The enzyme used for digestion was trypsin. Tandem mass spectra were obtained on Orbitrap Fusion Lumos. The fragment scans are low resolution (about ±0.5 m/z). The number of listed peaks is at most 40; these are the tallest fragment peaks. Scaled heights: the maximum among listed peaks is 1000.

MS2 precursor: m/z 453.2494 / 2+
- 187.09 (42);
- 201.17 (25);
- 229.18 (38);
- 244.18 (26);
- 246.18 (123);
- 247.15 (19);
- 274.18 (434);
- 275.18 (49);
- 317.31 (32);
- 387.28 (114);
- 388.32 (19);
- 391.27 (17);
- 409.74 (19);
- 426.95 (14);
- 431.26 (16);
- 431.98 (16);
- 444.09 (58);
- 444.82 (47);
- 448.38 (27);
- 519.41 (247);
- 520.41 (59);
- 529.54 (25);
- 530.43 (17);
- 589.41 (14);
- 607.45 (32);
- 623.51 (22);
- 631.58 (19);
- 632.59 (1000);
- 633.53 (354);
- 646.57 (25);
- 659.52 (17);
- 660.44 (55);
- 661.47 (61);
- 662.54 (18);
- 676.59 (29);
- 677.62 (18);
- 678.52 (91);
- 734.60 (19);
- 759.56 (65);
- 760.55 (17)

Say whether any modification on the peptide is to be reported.
None to report.

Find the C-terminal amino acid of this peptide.
It is lysine (K).

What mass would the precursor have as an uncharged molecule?
The expression (m/z − 1.00728) × 2 evaluates to 904.484 Da.

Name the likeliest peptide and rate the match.
* SWLAMGIK [99%]

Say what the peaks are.
| m/z | ion |
|---|---|
| 317.31 | y3 |
| 448.38 | y4 |
| 519.41 | y5 |
| 632.59 | y6 |
| 274.18 | b2 |
| 387.28 | b3 |
| 589.41 | b5 |
| 759.56 | b7 |
| 246.18 | a2 |
| 388.32 | b3 13C |
| 520.41 | y5 13C |
| 633.53 | y6 13C |
| 760.55 | b7 13C |